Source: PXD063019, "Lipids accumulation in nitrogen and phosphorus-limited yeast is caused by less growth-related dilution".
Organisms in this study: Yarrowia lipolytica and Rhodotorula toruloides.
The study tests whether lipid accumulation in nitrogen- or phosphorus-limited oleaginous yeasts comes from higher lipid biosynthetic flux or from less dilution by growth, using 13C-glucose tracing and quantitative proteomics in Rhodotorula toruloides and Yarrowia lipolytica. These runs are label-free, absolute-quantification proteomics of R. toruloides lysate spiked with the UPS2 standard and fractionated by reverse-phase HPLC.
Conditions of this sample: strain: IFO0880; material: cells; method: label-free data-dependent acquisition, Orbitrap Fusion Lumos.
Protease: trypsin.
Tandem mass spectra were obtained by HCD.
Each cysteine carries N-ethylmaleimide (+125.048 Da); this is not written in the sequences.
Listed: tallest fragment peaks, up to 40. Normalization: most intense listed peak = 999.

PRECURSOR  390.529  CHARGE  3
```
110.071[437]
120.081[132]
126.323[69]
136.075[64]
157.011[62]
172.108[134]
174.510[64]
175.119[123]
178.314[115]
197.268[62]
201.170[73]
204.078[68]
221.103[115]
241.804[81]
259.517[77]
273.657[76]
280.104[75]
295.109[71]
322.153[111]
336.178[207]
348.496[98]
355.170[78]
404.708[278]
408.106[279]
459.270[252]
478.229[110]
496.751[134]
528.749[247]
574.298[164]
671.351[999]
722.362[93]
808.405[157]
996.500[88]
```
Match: LTM(+15.99)HPDGGLGR
Conf.: toss-up
Could also be: ITM(+15.99)HPDGGLGR (toss-up)
Neutral mass: 1168.565 Da
Fragment ions (first sequence): imm. H 110.071 | y1 175.119 | y7++ 336.178 | y8++ 404.708 | y5 459.270 | y9++ 478.229 | y10-CH4SO++ 496.751 | y10++ 528.749 | y6 574.298 | y7 671.351 | y8 808.405